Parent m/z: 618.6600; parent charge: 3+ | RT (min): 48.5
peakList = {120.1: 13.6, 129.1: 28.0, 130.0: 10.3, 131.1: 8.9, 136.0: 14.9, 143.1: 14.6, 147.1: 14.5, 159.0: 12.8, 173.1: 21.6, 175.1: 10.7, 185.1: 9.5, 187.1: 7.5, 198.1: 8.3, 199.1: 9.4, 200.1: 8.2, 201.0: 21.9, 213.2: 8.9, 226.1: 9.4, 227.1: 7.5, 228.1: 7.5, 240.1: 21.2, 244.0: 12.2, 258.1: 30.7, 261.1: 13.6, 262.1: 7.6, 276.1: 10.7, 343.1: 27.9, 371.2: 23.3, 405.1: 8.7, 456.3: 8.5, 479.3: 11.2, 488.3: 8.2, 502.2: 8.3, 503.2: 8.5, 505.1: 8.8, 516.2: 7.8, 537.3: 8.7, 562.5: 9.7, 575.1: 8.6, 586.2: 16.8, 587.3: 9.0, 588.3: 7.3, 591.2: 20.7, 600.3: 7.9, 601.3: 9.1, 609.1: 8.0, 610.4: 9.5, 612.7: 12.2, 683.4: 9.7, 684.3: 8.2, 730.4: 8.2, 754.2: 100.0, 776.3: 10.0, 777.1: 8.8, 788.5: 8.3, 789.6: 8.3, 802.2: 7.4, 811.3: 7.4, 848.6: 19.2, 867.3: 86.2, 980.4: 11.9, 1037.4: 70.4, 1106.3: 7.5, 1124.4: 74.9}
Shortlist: {"GTGSGELEIH[Carbamidomethyl]LAEIKDK": "less likely", "GTGSGELEIHLAE[Carbamidomethyl]IKDK": "less likely", "GTGSGELE[Carbamidomethyl]IHLAEIKDK": "less likely"}
The fragments leave the site open.
Measured neutral mass: 1852.958 Da
Annotated peaks, taking the likeliest candidate: [(129.1, "y1-H2O"), (147.1, "y1"), (159.0, "b2"), (198.1, "b3-H2O"), (244.0, "y2-H2O"), (456.3, "y11³⁺"), (503.2, "y4"), (562.5, "y9²⁺"), (612.7, "precursor-H2O³⁺"), (683.4, "y11²⁺"), (776.3, "y13²⁺"), (848.6, "y15²⁺")]

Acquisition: The sample originates from Exaiptasia diaphana. The sample: material: host tissue fraction (symbionts removed). Protein digestion was performed with trypsin. Precursors were fragmented using HCD; instrument: Orbitrap Fusion Lumos. The fragment scans are low resolution (about ±0.5 m/z).